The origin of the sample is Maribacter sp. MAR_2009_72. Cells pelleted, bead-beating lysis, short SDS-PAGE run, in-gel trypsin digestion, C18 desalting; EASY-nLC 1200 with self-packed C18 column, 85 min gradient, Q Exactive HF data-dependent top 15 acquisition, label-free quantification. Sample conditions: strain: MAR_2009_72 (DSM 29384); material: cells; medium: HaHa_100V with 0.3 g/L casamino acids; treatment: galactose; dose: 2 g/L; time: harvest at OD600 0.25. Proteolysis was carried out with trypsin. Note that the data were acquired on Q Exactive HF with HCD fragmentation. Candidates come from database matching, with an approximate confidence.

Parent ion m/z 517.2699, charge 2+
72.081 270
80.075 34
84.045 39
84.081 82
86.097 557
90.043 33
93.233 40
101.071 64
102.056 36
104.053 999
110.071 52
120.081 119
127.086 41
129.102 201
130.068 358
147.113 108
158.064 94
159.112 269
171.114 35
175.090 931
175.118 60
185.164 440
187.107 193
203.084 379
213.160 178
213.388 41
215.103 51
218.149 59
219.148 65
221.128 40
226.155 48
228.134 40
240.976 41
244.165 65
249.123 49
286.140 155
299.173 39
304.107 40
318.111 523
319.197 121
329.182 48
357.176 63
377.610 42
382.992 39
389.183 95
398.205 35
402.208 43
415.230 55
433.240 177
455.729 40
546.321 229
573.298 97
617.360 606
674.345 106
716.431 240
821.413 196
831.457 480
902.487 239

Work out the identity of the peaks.
  72.08 V immonium
  84.08 K-NH3 immonium
  86.10 L/I immonium
  104.05 M immonium
  129.10 y1-H2O
  147.11 y1
  171.11 internal VA
  175.09 a2
  187.11 internal DV-CO
  203.08 b2
  215.10 internal DV
  218.15 y2
  228.13 internal LN
  286.14 internal ADV
  299.17 internal ALN
  318.11 b3
  319.20 y3
  329.18 internal LNT
  357.18 internal ADVA
  415.23 y4-H2O
  433.24 y4
  546.32 y5
  617.36 y6
  716.43 y7
  831.46 y8
  902.49 y9

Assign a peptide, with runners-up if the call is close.
1. MADVALNTAK (confidence 99%)